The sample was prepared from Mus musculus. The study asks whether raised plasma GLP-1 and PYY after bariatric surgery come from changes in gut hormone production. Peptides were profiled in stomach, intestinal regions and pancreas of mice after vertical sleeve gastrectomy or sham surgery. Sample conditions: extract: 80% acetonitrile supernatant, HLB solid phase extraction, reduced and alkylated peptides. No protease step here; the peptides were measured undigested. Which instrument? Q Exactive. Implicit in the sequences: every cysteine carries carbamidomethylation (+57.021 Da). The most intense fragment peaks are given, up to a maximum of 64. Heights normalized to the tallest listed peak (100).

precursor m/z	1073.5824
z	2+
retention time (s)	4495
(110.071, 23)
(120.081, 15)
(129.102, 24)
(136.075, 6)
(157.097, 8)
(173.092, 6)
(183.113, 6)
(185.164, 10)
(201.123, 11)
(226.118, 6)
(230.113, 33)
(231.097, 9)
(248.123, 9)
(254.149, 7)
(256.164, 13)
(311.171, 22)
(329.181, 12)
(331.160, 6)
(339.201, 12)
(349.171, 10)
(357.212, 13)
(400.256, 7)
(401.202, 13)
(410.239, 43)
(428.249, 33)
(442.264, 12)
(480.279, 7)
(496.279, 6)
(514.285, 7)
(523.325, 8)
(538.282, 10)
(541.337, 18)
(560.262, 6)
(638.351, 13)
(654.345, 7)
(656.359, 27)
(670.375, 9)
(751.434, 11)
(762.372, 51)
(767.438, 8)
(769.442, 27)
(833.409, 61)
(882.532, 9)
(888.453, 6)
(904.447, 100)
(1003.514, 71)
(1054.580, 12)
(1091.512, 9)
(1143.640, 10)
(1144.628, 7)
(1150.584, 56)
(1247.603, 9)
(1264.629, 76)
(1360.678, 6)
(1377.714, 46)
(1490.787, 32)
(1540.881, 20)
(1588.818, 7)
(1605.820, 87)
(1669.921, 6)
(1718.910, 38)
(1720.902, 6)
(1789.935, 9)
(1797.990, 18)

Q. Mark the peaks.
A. 248.123 -> y2 | 349.171 -> y3 | 762.372 -> y6 | 833.409 -> y7 | 904.447 -> y8 | 1003.514 -> y9 | 1150.584 -> y10 | 1264.629 -> y11 | 1377.714 -> y12 | 1490.787 -> y13 | 1605.820 -> y14 | 1718.910 -> y15 | 1789.935 -> y16 | 157.097 -> b2 | 256.164 -> b3 | 357.212 -> b4 | 428.249 -> b5 | 541.337 -> b6 | 656.359 -> b7 | 769.442 -> b8 | 882.532 -> b9 | 1143.640 -> b11 | 1540.881 -> b15 | 1669.921 -> b16 | 1797.990 -> b17 | 230.113 -> y2-H2O | 231.097 -> y2-NH3 | 331.160 -> y3-H2O | 1247.603 -> y11-NH3 | 1360.678 -> y12-NH3 | 339.201 -> b4-H2O | 410.239 -> b5-H2O | 523.325 -> b6-H2O | 638.351 -> b7-H2O | 751.434 -> b8-H2O | 129.102 -> a2 | 400.256 -> a5 | 173.092 -> internal TA | 183.113 -> internal VT-H2O | 201.123 -> internal VT | 401.202 -> internal TAID | 120.081 -> imm. F

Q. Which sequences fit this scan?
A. GVVTAIDLLNFVAAREQTQT 0.99

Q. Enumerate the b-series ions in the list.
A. b2, b3, b4, b5, b6, b7, b8, b9, b11, b15, b16 and b17.

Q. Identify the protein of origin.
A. Cystathionine beta-synthase (Cbs, Q91WT9), residues 542 to 561.

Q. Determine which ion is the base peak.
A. The ion y8 gives the peak at m/z 904.447; it corresponds to the last 8 residues (AAREQTQT), charge 1+.

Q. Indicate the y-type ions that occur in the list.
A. y2, y3, y6, y7, y8, y9, y10, y11, y12, y13, y14, y15 and y16.